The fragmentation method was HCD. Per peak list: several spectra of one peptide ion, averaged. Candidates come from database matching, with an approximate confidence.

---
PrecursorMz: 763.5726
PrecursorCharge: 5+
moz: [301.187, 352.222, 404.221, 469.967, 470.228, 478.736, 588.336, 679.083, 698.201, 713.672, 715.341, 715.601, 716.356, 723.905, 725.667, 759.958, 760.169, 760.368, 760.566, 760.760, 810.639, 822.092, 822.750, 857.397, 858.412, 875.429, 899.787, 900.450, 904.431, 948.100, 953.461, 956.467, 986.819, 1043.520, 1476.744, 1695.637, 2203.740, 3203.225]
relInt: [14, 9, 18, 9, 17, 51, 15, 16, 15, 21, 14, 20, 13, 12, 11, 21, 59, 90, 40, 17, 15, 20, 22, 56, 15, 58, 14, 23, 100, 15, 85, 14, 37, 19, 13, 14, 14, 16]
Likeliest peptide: SRWQQGNVFSC(+57.02)SVMHEALHNHYTQKSLSLSPGK (prob. 90%)
Modifications: carbamidomethylation on C11
Elemental formula: C165H253N51O50S2
Order taken from the database: S1-Q5, G6-N7, S12-M14, H15-L27, S28-S30, P31-K33
Peaks accounted for: 301.187 y3, 470.228 b8-NH3²⁺, 478.736 b8²⁺, 588.336 y6, 716.356 y19³⁺, 759.958 parent-H2O⁵⁺, 760.169 parent-NH3⁵⁺, 760.368 parent-NH3⁵⁺ 13C, 760.566 parent-NH3⁵⁺ 13C2, 760.760 parent-NH3⁵⁺ 13C3, 822.092 y22³⁺, 857.397 b7, 858.412 b7 13C, 875.429 y23³⁺, 904.431 y24³⁺, 953.461 y25³⁺, 956.467 b8, 1043.520 y28³⁺